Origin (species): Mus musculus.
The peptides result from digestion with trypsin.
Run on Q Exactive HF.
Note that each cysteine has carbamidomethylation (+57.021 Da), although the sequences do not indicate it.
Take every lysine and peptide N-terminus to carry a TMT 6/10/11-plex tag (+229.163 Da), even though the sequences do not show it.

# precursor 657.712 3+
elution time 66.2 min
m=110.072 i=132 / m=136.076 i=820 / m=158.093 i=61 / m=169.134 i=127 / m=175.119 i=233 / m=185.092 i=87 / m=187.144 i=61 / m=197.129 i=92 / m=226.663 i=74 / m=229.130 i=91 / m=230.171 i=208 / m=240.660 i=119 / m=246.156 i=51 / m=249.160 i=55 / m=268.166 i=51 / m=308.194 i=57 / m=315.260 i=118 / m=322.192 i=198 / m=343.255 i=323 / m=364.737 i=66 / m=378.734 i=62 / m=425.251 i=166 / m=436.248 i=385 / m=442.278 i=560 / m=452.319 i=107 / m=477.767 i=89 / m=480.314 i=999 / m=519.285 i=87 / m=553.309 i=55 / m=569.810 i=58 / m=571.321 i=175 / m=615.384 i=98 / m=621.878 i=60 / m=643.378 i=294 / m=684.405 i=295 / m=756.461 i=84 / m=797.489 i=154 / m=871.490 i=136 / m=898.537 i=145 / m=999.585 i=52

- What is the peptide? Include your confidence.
  1. IHYLDTTTLIEPVAR (0.99)

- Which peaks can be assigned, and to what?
    480.314 b2
  136.076 immonium Y
  442.278 y4
  436.248 b5^2
  343.255 b1
  684.405 y6
  643.378 b3
  175.119 y1
  230.171 intact tag
  322.192 b3^2
  571.321 y5
  425.251 y4-NH3
  797.489 y7
  898.537 y8
  871.490 b5
  110.072 immonium H
  169.134 internal PV-CO
  240.660 b2^2
  315.260 a1
  452.319 a2
  615.384 a3
  197.129 internal PV
  229.130 y2-NH3
  477.767 b6-H2O^2
  756.461 b4
  378.734 b4^2
  158.093 y1-NH3
  553.309 y5-H2O
  999.585 y9
  268.166 internal PVA
  246.156 y2

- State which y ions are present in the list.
  y1, y2, y4, y5, y6, y7, y8 and y9.

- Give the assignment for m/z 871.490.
  The signal at m/z 871.490 corresponds to b5, namely the first 5 residues (IHYLD), charge 1+.